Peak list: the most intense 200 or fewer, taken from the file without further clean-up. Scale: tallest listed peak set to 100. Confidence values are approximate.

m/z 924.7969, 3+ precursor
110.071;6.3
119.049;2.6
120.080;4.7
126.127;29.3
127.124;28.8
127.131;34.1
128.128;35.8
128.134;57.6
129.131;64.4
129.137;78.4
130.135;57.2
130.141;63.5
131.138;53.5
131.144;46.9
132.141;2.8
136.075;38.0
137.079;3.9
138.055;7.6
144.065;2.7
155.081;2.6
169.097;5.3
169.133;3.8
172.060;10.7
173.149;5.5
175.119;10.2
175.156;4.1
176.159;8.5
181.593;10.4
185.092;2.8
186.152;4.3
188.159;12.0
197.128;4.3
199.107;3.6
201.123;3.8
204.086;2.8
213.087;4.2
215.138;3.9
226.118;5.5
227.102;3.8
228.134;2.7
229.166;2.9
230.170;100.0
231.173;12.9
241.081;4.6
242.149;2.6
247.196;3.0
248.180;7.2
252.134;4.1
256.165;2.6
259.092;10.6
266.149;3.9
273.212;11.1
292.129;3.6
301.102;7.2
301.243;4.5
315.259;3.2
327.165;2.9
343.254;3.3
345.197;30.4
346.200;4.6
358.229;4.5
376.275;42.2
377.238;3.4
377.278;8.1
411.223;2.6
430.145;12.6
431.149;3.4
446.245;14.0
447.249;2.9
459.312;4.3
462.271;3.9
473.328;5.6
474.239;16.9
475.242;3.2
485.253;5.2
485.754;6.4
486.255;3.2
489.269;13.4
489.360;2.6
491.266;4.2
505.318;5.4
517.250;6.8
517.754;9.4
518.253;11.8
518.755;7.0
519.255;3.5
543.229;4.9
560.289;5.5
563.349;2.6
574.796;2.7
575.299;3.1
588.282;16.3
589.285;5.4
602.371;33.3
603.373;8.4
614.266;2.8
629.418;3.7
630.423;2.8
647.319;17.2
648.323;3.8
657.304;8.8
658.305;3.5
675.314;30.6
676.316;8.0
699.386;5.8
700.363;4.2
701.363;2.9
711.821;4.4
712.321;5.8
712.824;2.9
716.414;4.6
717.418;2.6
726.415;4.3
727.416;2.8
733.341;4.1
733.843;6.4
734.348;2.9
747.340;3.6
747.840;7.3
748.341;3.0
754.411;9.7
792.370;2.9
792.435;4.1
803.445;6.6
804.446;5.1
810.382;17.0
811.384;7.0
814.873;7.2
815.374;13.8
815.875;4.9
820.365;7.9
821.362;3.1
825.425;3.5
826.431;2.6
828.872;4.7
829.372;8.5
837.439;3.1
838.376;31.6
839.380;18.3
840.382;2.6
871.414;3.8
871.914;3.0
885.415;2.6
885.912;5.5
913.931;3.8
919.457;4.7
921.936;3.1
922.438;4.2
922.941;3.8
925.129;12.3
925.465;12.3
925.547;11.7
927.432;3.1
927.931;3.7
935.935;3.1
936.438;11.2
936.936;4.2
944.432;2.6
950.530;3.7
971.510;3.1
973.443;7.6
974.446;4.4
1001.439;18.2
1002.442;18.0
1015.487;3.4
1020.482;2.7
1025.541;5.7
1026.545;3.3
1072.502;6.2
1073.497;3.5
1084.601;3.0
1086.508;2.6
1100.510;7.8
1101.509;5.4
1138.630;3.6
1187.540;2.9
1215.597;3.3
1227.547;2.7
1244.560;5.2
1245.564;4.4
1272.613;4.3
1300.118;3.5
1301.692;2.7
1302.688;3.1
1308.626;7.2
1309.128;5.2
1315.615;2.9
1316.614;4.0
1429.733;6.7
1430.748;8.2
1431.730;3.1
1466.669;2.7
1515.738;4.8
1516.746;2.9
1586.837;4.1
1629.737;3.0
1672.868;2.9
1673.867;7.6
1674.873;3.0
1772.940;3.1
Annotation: no assignments
Call: unidentified
Measured neutral mass: 2771.369 Da

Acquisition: The sample material stems from Sus scrofa domesticus. Experimental condition: material: lung tissue; tmt mix: control and hydrogen sulfide inhalation lung samples; fraction: fraction 4. Enzymatic digestion was performed using trypsin. Run on Orbitrap Fusion Lumos, fragmented with HCD.